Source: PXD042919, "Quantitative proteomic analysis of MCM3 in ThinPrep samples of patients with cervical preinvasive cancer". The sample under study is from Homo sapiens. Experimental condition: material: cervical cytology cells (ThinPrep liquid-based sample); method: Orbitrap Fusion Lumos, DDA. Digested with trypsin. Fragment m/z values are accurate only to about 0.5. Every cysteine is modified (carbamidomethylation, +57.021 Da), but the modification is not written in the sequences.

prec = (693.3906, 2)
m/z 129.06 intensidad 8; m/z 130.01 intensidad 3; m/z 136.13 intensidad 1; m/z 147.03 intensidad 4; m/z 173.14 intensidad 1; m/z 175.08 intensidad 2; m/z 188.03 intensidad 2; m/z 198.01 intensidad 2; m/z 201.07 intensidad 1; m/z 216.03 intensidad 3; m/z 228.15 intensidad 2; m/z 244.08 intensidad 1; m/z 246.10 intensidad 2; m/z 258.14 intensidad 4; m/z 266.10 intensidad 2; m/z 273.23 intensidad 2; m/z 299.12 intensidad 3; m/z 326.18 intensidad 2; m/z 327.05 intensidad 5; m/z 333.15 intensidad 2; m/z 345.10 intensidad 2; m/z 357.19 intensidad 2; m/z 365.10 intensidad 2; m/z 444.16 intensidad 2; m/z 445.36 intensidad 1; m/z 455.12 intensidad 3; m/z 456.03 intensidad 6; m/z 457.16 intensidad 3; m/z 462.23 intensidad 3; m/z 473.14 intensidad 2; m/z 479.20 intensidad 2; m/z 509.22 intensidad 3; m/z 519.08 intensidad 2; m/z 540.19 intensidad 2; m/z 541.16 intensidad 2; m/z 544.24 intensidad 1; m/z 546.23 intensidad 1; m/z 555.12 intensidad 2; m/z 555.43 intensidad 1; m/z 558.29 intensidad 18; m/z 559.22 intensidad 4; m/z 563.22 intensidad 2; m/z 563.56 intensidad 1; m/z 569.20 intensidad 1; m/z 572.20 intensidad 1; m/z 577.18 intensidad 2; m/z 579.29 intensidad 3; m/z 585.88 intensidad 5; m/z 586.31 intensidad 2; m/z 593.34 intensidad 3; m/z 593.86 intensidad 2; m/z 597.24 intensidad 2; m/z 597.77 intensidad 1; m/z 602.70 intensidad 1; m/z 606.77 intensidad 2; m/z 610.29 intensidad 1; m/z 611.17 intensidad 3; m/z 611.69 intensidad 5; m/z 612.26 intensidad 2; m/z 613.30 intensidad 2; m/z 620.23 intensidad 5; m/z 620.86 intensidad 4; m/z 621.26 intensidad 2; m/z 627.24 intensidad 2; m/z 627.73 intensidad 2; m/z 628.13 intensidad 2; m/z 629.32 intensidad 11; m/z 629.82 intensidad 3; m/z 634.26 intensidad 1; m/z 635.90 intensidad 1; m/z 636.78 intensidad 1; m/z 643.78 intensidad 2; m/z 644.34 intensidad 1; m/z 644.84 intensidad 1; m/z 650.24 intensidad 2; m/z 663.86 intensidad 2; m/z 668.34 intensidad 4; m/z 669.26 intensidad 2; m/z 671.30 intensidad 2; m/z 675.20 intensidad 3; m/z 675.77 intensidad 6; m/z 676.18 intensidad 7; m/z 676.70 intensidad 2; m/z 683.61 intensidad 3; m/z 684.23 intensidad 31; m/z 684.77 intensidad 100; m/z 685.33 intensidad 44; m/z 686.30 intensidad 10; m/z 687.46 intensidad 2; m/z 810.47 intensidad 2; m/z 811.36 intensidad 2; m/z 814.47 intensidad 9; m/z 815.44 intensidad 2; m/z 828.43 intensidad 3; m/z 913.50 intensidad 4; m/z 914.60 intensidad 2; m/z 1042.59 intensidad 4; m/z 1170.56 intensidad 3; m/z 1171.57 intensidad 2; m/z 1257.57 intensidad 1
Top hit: QSGAEVKKPGASVK (prob. 99%)
Chemical formula: C59H104N18O20 | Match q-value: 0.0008 | Precursor neutral mass: 1384.767 Da | Cleavage: one end was not made by the enzyme | Order not fixed by the main ion series: G3-A4, P9-A11
Fragment ions:
147.03 → y1
246.10 → y2
333.15 → y3
558.29 → y6
814.47 → y8
913.50 → y9
1042.59 → y10
1170.56 → y12
585.88 → y12++
629.32 → y13++
216.03 → b2
473.14 → b5
828.43 → b8
129.06 → y1-H2O
228.15 → y2-H2O
444.16 → y5-NH3
540.19 → y6-H2O
668.34 → y7-H2O
198.01 → b2-H2O
327.05 → b4-NH3
455.12 → b5-H2O
456.03 → b5-NH3
810.47 → b8-H2O
684.77 → parent-H2O++
685.33 → parent-NH3++
559.22 → y6 M+1
669.26 → y7-H2O M+1
815.44 → y8 M+1
914.60 → y9 M+1
1171.57 → y12 M+1